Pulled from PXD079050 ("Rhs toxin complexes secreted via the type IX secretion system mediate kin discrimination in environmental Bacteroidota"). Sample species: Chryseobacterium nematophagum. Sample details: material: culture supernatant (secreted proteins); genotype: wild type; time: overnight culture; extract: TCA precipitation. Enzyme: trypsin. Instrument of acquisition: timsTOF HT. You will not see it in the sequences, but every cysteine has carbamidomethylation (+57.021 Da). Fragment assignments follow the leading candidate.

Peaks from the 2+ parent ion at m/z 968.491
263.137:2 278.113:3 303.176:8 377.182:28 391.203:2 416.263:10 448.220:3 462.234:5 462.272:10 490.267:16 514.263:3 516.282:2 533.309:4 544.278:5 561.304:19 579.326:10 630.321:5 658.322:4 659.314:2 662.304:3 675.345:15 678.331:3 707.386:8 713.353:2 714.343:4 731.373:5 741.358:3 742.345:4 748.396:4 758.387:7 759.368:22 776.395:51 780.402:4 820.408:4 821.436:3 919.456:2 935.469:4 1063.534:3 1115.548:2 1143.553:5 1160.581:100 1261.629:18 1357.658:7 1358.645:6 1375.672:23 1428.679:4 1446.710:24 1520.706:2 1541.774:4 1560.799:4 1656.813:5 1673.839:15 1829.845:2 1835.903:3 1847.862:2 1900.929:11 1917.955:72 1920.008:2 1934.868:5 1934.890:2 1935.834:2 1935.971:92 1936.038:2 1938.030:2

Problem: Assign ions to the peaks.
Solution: 263.137 b(2), 278.113 internal YN, 303.176 y(2), 377.182 b(3), 416.263 y(3), 462.234 internal YNIA, 462.272 a(4), 490.267 b(4), 533.309 a(5), 544.278 b(5)-NH3, 561.304 b(5), 579.326 y(4), 658.322 b(6)-NH3, 675.345 b(6), 707.386 y(5), 748.396 a(7), 758.387 b(7)-H2O, 759.368 b(7)-NH3, 776.395 b(7), 780.402 y(13)(2+), 821.436 y(6), 935.469 y(7), 1063.534 y(8), 1115.548 b(10), 1143.553 y(9)-NH3, 1160.581 y(9), 1261.629 y(10), 1357.658 b(12), 1358.645 y(11)-NH3, 1375.672 y(11), 1446.710 y(12), 1520.706 b(13), 1541.774 y(13)-H2O, 1656.813 y(14)-NH3, 1673.839 y(14), 1935.971 precursor

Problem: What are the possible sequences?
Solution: VYNIANTPQNNQYIQR
Estimated probability: 99%

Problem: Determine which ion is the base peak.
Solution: m/z 1160.581 is assigned as y(9), that is, the last 9 residues (PQNNQYIQR), charge 1+.